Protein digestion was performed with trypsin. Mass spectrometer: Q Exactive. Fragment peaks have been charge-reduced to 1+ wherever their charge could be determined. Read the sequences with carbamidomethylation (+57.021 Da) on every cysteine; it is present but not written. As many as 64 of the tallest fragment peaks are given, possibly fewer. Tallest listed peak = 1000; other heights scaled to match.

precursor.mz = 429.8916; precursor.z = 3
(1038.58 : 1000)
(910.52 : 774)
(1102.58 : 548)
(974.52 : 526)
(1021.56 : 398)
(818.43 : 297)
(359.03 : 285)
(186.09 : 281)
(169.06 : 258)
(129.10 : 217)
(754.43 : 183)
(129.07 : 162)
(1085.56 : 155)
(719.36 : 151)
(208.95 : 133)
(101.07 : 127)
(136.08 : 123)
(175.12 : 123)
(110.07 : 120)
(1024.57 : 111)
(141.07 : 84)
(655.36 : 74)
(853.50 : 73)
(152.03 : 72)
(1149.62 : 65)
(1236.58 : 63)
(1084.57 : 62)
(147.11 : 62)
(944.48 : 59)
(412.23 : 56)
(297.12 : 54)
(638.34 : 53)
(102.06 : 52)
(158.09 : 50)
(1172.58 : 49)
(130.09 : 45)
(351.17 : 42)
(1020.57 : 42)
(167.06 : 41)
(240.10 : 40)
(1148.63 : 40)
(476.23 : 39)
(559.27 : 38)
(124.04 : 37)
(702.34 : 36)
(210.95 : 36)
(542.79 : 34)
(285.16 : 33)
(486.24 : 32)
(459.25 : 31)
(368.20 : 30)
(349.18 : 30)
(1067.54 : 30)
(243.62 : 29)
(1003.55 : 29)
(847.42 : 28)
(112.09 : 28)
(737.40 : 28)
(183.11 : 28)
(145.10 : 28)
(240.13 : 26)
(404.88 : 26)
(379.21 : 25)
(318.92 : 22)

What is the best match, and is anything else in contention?
GQQGVVSRPGM[+15.9949]R (confidence 98%)

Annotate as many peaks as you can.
{"101.07": "imm Q", "112.09": "imm R-NH3", "158.09": "a2", "169.06": "b2-NH3", "175.12": "y1", "186.09": "b2", "285.16": "QGV internal", "297.12": "b3-NH3", "368.20": "y10+++", "412.23": "y4-CH4SO", "459.25": "y8++", "476.23": "y4", "542.79": "y10-H2O++", "655.36": "y6-CH4SO", "702.34": "y6-NH3", "719.36": "y6", "754.43": "y7-CH4SO", "818.43": "y7", "853.50": "y8-CH4SO", "910.52": "y9-CH4SO", "974.52": "y9", "1038.58": "y10-CH4SO", "1084.57": "y10-H2O", "1085.56": "y10-NH3", "1102.58": "y10"}